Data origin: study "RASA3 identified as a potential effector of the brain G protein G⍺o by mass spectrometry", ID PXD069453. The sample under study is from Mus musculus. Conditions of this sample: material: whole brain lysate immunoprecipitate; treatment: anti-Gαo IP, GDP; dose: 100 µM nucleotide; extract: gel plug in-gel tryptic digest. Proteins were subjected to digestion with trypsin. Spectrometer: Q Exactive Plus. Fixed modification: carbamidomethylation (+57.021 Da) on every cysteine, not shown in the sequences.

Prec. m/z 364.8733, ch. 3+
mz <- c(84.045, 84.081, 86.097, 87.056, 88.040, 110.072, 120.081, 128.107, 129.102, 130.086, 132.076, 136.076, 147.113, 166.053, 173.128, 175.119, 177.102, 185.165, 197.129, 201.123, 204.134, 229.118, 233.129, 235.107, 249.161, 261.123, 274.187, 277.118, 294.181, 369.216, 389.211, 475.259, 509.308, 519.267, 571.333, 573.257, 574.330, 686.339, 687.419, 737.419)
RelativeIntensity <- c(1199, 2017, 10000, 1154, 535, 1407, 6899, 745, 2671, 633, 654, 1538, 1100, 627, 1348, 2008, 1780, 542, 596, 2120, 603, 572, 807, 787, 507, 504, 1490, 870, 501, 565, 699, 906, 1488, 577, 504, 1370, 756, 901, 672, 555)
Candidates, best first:
#1 NQIDLSFKK - 0.90
Elemental formula: C49H81N13O15 | Monoisotopic mass: 1091.5975 Da | Matched intensity: 61% | Bond coverage: 3 of 8 | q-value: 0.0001 | Protein match: Glomulin (Glmn, Q8BZM1) | Organism: Mus musculus
Fragment annotation: 84.045 (Imm-Q-NH3) | 84.081 (Imm-K-NH3) | 86.097 (Imm-L/I) | 87.056 (a1) | 88.040 (Imm-D) | 120.081 (Imm-F) | 129.102 (y1-H2O) | 130.086 (y1-NH3) | 147.113 (y1) | 173.128 (int(LS-CO)) | 201.123 (int(LS)) | 229.118 (int(ID)) | 235.107 (int(SF)) | 369.216 (y6++) | 509.308 (y4) | 737.419 (y6)